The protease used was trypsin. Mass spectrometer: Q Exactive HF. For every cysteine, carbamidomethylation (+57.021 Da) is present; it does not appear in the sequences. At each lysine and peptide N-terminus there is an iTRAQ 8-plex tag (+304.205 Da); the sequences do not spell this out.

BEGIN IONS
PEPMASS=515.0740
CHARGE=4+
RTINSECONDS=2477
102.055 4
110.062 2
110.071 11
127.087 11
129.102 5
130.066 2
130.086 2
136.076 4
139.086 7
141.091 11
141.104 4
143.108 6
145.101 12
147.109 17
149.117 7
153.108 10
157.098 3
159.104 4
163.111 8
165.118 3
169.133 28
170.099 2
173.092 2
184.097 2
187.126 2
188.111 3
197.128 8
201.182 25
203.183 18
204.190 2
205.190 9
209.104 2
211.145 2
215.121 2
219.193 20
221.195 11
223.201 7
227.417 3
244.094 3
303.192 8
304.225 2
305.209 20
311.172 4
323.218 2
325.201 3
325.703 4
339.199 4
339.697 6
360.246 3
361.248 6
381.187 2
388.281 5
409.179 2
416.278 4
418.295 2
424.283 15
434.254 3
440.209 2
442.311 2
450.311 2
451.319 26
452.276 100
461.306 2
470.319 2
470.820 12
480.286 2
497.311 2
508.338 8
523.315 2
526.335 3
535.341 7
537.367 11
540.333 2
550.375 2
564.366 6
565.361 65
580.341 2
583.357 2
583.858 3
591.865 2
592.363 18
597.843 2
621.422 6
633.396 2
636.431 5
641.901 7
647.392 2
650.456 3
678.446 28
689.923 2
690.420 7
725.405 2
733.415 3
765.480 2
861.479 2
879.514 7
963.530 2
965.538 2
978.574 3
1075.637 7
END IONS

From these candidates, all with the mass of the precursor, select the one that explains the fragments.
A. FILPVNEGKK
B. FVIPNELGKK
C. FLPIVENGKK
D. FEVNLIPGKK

A. Matches among the b and y ions: 10 for A, 4 for B, 7 for C and 4 for D.

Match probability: 0.99
Marked peaks: b1 452.28 | b2 565.36 | b3 678.45 | internal PV-CO 169.13 | y1 451.32 | cleaved tag 305.21 | y5^2 592.36 | a1 424.28 | y3^2 470.82 | a2 537.37 | internal PV 197.13 | y7^2 690.42 | y6^2 641.90 | y4^2 535.34 | internal PVN 311.17 | imm E 102.06 | internal NEGK 733.42 | y5-H2O^2 isotope 583.86 | y4-H2O^2 526.34 | a3 650.46 | internal NE 244.09 | y5-H2O^2 583.36 | y2^2 442.31 | internal PVNE 440.21